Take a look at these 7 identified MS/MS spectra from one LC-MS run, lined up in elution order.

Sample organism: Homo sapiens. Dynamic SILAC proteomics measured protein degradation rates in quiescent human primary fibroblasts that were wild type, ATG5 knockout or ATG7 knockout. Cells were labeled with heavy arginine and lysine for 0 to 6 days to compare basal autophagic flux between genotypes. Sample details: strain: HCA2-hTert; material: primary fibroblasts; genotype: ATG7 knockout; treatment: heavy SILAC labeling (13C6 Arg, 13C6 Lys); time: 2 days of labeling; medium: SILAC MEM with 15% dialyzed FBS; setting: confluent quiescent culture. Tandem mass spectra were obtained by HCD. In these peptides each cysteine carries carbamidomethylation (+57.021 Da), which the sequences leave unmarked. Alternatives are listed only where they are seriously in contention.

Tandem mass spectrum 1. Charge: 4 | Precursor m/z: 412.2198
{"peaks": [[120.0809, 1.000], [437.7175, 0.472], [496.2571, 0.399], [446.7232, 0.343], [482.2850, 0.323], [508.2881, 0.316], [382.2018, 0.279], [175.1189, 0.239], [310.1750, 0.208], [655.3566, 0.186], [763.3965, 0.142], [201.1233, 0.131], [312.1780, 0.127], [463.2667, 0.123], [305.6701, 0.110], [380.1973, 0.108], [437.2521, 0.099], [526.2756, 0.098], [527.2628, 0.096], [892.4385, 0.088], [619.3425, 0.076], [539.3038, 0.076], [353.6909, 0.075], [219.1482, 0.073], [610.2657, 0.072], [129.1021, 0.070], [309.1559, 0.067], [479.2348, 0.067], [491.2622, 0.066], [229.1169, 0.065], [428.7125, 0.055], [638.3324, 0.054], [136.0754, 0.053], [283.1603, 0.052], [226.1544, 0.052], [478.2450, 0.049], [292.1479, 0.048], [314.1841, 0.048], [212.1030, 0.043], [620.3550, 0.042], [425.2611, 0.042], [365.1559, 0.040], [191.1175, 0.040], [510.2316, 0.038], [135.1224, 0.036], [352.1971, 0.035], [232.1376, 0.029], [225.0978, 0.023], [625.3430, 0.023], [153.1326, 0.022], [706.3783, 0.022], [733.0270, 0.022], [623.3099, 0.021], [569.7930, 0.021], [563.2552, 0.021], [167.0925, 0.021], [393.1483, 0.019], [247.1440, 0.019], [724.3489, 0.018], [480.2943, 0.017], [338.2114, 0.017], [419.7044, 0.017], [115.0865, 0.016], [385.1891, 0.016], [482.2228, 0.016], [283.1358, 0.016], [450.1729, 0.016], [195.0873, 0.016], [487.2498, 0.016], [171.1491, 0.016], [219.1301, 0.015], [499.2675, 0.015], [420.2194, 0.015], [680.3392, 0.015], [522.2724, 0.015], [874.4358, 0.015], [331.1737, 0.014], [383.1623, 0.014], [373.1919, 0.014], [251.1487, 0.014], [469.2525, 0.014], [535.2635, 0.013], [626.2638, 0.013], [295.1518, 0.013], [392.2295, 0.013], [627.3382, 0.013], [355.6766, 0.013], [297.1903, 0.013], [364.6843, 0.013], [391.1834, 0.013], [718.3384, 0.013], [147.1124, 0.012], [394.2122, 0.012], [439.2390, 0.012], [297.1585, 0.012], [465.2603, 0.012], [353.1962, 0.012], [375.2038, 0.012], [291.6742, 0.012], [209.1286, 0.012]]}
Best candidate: KPPNAFVEGSHGIHR
Match probability: 0.99
Modified residues: none
Error: +1.0 ppm
Cleavages seen: 12 of 14
Ions assigned:
mz,ion
120.0809,immonium F
167.0925,internal HG-CO
175.1189,y1
195.0873,internal HG
201.1233,internal VE-CO
209.1286,b2-NH3
212.1030,internal PN
219.1301,b4++
219.1482,internal FV-CO
225.0978,internal SH
226.1544,b2
229.1169,internal VE
247.1440,internal FV
251.1487,internal IH
295.1518,y2-NH3
309.1559,internal PPN
310.1750,y5++
312.1780,y2
331.1737,y9+++
353.6909,y6++
380.1973,y10+++
382.2018,y7++
425.2611,y3
437.2521,b4
437.7175,y8-H2O++
446.7232,y8++
465.2603,y4-NH3
480.2943,a5
482.2850,y4
487.2498,y9-H2O++
496.2571,y9++
508.2881,b5
527.2628,internal PPNAF
569.7930,y10++
619.3425,y5
638.3324,b6-NH3
655.3566,b6
706.3783,y6
763.3965,y7
874.4358,y8-H2O
892.4385,y8

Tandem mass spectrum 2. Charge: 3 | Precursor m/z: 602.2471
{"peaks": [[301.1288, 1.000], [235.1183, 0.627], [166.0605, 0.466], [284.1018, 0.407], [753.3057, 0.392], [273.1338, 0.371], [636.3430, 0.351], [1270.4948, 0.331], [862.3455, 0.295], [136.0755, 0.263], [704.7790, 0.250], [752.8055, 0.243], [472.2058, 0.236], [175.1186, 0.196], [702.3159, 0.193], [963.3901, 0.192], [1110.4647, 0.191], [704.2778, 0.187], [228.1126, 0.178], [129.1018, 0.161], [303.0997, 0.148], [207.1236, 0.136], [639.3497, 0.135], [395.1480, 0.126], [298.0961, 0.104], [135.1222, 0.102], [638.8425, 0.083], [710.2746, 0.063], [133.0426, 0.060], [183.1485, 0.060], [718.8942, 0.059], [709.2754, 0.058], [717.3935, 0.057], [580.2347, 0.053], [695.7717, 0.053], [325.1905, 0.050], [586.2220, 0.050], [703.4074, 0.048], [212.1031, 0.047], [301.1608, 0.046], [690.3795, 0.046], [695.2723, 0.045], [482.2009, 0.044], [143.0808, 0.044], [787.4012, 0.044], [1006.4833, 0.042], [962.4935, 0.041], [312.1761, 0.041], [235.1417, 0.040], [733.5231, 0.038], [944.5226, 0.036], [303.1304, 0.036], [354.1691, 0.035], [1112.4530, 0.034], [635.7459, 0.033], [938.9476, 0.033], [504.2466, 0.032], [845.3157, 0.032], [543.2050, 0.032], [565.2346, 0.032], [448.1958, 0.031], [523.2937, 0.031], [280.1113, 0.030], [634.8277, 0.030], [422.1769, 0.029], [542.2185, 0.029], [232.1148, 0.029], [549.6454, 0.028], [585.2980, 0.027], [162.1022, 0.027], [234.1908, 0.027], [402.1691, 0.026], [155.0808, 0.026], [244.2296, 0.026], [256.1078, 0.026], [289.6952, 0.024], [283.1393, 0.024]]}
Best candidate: YHPHCFTCVMCHR
Match probability: 0.99
Modified residues: only the fixed ones
Error: -1.1 ppm
Cleavages seen: 10 of 12
Ions assigned:
mz,ion
133.0426,immonium C(cam)
136.0755,immonium Y
175.1186,y1
207.1236,internal HP-CO
235.1183,internal HP
273.1338,a2
298.0961,internal HC
301.1288,b2
312.1761,y2
395.1480,internal PHC
472.2058,y3
482.2009,y7++
542.2185,internal PHCF
543.2050,b8-H2O++
586.2220,y4-NH3
635.7459,y9++
695.2723,b5
695.7717,y10-NH3++
702.3159,y5
704.2778,y10++
704.7790,y10++ isotope
752.8055,y11++
753.3057,y11++ isotope
845.3157,y6-NH3
862.3455,y6
963.3901,y7
1110.4647,y8
1270.4948,y9

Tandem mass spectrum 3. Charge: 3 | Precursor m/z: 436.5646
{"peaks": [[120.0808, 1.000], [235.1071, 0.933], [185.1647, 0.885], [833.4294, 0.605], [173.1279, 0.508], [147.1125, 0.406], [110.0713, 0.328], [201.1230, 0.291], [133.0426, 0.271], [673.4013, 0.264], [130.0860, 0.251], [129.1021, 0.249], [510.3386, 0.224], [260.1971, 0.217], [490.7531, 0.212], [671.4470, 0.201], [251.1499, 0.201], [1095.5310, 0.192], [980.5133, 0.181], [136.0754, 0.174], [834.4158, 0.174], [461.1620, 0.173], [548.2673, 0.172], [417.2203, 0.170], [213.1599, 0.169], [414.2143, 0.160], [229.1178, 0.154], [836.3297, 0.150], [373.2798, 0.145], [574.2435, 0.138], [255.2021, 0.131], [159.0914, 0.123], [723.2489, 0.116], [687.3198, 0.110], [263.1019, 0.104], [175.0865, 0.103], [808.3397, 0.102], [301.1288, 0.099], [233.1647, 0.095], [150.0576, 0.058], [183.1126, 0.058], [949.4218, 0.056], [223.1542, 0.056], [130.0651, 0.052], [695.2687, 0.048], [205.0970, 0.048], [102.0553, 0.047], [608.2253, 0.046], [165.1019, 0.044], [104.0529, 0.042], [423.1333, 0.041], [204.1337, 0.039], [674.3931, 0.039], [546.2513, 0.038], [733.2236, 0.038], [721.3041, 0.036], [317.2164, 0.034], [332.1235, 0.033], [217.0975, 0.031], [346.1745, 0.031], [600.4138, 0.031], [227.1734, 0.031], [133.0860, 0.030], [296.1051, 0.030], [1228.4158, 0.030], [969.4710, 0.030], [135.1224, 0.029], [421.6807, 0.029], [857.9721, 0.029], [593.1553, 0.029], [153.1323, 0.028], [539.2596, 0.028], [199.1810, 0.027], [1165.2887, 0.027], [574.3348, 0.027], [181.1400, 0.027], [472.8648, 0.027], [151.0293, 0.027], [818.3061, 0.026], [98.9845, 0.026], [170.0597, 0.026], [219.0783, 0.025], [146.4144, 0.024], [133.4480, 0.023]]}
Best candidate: VLDFCYHLLK
Match probability: 0.99
Modified residues: only the fixed ones
Error: -1.8 ppm
Cleavages seen: 8 of 9
Ions assigned:
mz,ion
110.0713,immonium H
120.0808,immonium F
129.1021,y1-H2O
130.0860,y1-NH3
133.0426,immonium C(cam)
136.0754,immonium Y
147.1125,y1
185.1647,a2
199.1810,internal LL-CO
201.1230,internal LD-CO
213.1599,b2
223.1542,internal HL-CO
227.1734,internal LL
229.1178,internal LD
235.1071,internal DF-CO
251.1499,internal HL
260.1971,y2
263.1019,internal DF
301.1288,internal YH
373.2798,y3
414.2143,internal YHL
417.2203,y6++
423.1333,internal DFC
461.1620,internal CYH
490.7531,y7++
510.3386,y4
539.2596,y8-H2O++
548.2673,y8++
574.2435,internal CYHL
608.2253,internal FCYH
673.4013,y5
833.4294,y6
1095.5310,y8

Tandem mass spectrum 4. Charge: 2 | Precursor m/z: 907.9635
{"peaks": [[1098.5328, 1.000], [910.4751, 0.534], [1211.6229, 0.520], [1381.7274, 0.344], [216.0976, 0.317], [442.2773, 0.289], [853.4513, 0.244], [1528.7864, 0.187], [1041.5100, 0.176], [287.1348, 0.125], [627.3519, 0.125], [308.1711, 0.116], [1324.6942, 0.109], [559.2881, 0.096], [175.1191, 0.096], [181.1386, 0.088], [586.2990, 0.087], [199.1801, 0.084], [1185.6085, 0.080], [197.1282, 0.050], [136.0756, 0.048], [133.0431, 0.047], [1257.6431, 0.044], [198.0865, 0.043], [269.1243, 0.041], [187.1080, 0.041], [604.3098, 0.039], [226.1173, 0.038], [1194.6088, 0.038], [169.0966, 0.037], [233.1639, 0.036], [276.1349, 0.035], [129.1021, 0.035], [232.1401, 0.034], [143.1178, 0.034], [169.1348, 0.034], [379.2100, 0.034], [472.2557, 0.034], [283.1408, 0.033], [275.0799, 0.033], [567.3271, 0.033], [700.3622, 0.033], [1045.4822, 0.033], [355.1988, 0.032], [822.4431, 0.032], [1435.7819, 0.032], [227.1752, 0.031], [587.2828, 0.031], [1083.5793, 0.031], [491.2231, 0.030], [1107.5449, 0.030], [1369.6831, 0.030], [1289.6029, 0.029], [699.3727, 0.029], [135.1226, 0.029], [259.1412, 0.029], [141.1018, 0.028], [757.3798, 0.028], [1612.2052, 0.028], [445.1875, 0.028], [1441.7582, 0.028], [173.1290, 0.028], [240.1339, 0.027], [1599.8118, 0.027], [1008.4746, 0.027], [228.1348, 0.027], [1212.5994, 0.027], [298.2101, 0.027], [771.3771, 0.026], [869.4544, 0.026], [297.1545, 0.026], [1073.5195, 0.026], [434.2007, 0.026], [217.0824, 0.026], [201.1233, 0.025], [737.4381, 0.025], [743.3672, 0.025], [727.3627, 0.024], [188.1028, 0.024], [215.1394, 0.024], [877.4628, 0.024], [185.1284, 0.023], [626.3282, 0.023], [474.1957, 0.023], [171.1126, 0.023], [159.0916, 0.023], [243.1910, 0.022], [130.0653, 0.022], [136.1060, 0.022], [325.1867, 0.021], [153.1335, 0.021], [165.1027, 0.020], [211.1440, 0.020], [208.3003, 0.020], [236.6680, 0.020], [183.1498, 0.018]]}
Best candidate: NTAFGLLGMGPEGQPLGR
Match probability: 0.99
Modified residues: none
Error: -1.1 ppm
Cleavages seen: 13 of 17
Ions assigned:
mz,ion
143.1178,internal GL-CO
171.1126,internal GL
175.1191,y1
183.1498,internal PL-CO
188.1028,a2
198.0865,b2-H2O
199.1801,internal LL-CO
211.1440,internal PL
216.0976,b2
226.1173,internal QP
227.1752,internal LL
232.1401,y2
259.1412,a3
269.1243,b3-H2O
276.1349,internal AFG
283.1408,internal GQP
287.1348,b3
434.2007,b4
442.2773,y4
474.1957,b5-NH3
491.2231,b5
586.2990,b6-H2O
587.2828,b6-NH3
604.3098,b6
627.3519,y6
699.3727,b7-H2O
700.3622,b7-NH3
757.3798,b8-NH3
853.4513,y8
910.4751,y9
1041.5100,y10
1098.5328,y11
1194.6088,y12-NH3
1211.6229,y12
1324.6942,y13
1381.7274,y14
1528.7864,y15
1599.8118,y16

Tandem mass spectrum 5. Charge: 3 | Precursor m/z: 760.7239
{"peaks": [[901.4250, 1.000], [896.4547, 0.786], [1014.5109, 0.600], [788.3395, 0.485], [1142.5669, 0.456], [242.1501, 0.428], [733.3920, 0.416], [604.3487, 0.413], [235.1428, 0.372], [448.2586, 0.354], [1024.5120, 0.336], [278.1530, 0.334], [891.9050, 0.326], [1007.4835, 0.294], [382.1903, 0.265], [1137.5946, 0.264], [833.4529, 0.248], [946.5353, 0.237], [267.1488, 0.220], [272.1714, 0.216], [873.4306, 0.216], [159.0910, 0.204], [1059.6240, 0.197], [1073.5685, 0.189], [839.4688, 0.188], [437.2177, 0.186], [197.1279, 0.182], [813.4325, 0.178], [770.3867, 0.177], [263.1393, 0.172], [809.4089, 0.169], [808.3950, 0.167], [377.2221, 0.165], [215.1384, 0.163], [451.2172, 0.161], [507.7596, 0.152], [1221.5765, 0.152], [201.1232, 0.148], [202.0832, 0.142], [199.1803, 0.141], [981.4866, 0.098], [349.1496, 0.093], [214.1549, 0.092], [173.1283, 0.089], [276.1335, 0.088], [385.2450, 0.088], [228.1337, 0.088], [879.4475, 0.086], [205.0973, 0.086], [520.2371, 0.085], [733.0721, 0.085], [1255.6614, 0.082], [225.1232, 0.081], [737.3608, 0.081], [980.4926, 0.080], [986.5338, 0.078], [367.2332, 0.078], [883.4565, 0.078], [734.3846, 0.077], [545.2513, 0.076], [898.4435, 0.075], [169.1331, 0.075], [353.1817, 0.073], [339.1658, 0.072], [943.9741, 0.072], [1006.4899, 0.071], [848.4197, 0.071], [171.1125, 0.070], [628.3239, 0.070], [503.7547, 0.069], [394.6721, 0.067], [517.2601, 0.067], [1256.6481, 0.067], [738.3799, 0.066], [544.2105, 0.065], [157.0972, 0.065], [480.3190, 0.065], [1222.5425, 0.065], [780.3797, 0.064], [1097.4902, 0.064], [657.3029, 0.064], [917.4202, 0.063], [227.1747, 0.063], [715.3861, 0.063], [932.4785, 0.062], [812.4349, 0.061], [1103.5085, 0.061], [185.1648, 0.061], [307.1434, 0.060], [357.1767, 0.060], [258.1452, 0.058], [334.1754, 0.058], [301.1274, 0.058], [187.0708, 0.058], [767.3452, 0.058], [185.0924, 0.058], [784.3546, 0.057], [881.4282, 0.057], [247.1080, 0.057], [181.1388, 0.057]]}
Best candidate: MLHYQDLLQLQYEGVAVMK selected as M+1
Match probability: 0.90
Modified residues: none
Cleavages seen: 13 of 18
Ions assigned:
mz,ion
157.0972,internal GV
171.1125,internal VA
187.0708,internal EG
199.1803,internal LL-CO
214.1549,internal LQ-CO
227.1747,internal LL
228.1337,internal GVA
242.1501,internal LQ
278.1530,y2
301.1274,internal HY
357.1767,internal QDL
377.2221,y3
382.1903,b3
394.6721,b6++
448.2586,y4
451.2172,b7++
503.7547,y9-H2O++
507.7596,b8++
517.2601,a4
520.2371,internal YQDL
545.2513,b4
604.3487,y6
628.3239,b10++
715.3861,y7-H2O
733.3920,y7
788.3395,b6
873.4306,a7
896.4547,y8
901.4250,b7
1007.4835,y9-NH3
1014.5109,b8
1024.5120,y9
1137.5946,y10
1142.5669,b9
1255.6614,b10

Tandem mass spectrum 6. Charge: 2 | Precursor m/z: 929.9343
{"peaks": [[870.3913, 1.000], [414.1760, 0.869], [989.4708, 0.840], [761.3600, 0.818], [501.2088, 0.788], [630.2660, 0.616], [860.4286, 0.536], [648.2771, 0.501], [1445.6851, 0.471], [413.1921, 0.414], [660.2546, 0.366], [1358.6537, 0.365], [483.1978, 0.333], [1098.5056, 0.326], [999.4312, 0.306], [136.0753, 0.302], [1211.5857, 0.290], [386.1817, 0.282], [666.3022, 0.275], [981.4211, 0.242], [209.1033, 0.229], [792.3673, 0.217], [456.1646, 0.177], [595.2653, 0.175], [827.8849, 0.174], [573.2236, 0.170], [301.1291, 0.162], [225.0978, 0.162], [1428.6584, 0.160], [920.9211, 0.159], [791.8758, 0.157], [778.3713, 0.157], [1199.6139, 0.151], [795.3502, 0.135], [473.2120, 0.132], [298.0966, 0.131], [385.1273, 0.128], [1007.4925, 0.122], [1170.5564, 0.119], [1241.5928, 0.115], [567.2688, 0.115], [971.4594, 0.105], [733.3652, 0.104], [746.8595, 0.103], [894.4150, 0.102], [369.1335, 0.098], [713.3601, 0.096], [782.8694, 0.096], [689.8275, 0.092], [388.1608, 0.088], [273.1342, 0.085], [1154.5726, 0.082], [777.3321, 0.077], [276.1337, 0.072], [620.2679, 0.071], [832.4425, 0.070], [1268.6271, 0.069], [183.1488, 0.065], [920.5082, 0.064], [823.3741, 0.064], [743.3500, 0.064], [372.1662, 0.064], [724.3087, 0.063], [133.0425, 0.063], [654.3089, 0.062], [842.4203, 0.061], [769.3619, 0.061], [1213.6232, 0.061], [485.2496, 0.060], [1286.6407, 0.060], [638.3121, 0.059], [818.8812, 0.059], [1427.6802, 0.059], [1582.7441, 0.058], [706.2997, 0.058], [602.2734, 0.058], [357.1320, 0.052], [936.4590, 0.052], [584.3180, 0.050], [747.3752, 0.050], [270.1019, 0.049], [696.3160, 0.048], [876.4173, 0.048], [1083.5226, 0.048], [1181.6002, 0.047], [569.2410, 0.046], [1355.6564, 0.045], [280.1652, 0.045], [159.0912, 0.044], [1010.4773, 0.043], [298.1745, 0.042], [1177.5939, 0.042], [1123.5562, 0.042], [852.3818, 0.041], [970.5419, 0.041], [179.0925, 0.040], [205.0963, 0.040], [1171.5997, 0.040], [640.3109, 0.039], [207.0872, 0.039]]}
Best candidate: [Acetyl]-AYHSFLVEPISCHAW
Match probability: 0.99
Modified residues: acetylation on the N-terminus
Error: +1.7 ppm
Cleavages seen: 12 of 14
Ions assigned:
mz,ion
133.0425,immonium C(cam)
136.0753,immonium Y
159.0912,immonium W
205.0963,y1
207.0872,internal HS-H2O
209.1033,internal HA
225.0978,internal HS
270.1019,internal CH-CO
273.1342,internal YH-CO
276.1337,y2
280.1652,internal PIS-H2O
298.0966,internal CH
298.1745,internal PIS
301.1291,internal YH
369.1335,internal CHA
372.1662,internal HSF
385.1273,internal SCH
386.1817,a3
388.1608,internal YHS
413.1921,y3
414.1760,b3
456.1646,internal SCHA
473.2120,a4
483.1978,b4-H2O
485.2496,internal HSFL
501.2088,b4
573.2236,y4
595.2653,internal PISCH
630.2660,b5-H2O
648.2771,b5
660.2546,y5
666.3022,internal PISCHA
733.3652,a6
743.3500,b6-H2O
761.3600,b6
782.8694,y13-H2O++
791.8758,y13++
792.3673,b13++
818.8812,b14-H2O++
827.8849,b14++
842.4203,b7-H2O
852.3818,y7-H2O
860.4286,b7
870.3913,y7
920.9211,prec-H2O++
971.4594,b8-H2O
981.4211,y8-H2O
989.4708,b8
999.4312,y8
1098.5056,y9
1181.6002,b10-H2O
1199.6139,b10
1211.5857,y10
1268.6271,b11-H2O
1286.6407,b11
1358.6537,y11
1427.6802,y12-H2O
1428.6584,b12-H2O
1445.6851,y12
1582.7441,y13

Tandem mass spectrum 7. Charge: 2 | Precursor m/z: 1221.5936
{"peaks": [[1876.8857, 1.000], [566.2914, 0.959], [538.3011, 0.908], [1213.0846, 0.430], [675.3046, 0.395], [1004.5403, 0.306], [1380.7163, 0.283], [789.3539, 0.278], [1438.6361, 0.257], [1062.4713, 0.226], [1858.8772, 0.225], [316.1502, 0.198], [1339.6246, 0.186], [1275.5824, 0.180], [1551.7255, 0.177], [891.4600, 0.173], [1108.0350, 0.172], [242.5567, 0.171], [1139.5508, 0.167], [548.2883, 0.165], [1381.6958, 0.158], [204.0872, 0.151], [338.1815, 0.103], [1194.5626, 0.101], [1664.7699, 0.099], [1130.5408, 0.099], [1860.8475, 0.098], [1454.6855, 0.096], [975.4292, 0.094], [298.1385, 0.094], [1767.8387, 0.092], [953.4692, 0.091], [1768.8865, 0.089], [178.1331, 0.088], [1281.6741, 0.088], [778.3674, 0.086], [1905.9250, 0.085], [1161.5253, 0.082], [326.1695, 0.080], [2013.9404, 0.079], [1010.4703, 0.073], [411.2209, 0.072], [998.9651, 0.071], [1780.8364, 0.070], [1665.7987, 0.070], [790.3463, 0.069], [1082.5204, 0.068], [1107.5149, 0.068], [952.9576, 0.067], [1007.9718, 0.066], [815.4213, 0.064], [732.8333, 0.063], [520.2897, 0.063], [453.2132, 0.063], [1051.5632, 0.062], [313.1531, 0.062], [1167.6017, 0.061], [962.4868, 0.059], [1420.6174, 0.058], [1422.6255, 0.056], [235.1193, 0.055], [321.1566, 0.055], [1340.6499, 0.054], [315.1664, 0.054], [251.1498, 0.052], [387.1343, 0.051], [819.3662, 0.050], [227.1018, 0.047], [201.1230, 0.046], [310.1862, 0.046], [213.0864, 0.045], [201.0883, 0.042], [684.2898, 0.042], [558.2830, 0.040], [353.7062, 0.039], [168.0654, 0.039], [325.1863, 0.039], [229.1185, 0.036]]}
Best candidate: LDSLHPDLIYNVSWNHN[Deamidated]GSLF
Match probability: 0.98
Modified residues: deamidation on N17
Error: +3.1 ppm
Cleavages seen: 16 of 20
Ions assigned:
mz,ion
201.1230,a2
213.0864,internal PD
229.1185,b2
235.1193,internal HP
251.1498,internal LH
298.1385,b3-H2O
316.1502,b3
326.1695,internal PDL
338.1815,internal SLH
411.2209,b4-H2O
538.3011,a5
548.2883,b5-H2O
566.2914,b5
675.3046,y6
778.3674,b7
789.3539,y7
891.4600,b8
952.9576,b16++
975.4292,y8
998.9651,y17-NH3++
1004.5403,b9
1010.4703,b17++
1062.4713,y9
1082.5204,b19++
1107.5149,y19++
1130.5408,b20-NH3++
1161.5253,y10
1167.6017,b10
1213.0846,prec-NH3++
1275.5824,y11
1380.7163,b12
1420.6174,y12-H2O
1438.6361,y12
1551.7255,y13
1767.8387,b15
1858.8772,y16-H2O
1876.8857,y16
2013.9404,y17